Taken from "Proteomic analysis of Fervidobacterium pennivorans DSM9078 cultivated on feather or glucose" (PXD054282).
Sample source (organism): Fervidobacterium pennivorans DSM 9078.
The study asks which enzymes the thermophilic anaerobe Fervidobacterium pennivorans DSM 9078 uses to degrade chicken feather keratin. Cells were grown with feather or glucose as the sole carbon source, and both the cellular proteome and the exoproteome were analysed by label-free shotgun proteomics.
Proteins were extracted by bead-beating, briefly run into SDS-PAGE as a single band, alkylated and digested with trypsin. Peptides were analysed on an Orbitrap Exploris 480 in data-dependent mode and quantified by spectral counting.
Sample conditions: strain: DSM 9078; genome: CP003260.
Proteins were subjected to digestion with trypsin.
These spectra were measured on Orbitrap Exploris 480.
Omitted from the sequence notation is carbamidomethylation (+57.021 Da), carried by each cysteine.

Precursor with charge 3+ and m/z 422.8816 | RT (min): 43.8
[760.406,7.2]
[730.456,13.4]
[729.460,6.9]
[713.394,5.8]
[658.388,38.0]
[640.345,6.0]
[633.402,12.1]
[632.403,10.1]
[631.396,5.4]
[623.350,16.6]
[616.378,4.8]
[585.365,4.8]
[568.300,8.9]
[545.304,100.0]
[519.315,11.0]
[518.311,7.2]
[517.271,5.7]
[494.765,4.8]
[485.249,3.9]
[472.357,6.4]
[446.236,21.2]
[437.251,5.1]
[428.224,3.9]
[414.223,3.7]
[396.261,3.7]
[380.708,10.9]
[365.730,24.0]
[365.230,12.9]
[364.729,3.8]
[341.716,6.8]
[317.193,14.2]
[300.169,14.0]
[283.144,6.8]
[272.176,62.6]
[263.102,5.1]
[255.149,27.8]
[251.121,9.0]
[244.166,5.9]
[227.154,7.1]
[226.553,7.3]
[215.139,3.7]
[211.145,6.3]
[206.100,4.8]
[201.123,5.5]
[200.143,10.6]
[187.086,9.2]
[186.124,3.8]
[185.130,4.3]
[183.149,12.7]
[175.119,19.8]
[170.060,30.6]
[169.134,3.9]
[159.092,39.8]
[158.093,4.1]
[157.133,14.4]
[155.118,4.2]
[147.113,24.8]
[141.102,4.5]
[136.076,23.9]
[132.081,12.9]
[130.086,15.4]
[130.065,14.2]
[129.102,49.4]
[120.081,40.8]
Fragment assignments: 147.113 y1 +K, 623.350 y6, 760.406 y7 +H, 380.708 y7²⁺, 437.251 y8²⁺ +L, 494.765 y9²⁺ +D, 568.300 y10²⁺ +F, 129.102 y1-H2O, 130.086 y1-NH3, 251.121 a2, 120.081 Imm-F
ID: MFDLHGFGSKK (0.99)
Modifications: none | Calculated monoisotopic mass: 1265.6227 Da | Error: +0.2 ppm | Bonds covered: 6 of 10 | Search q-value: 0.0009 | Source protein: Glycosyltransferase (Ferpe_0107, H9U9S6) | Residues: 66-76 | Organism: Fervidobacterium pennivorans | Observed mass: 1265.623 Da | Order taken from the database: G6-K10
Probable co-eluting peptide: WIVEAAR/2 at m/z 422.74, with 175.119 y1, 300.169 b2, 317.193 y3, 446.236 y4, 545.304 y5, 658.388 y6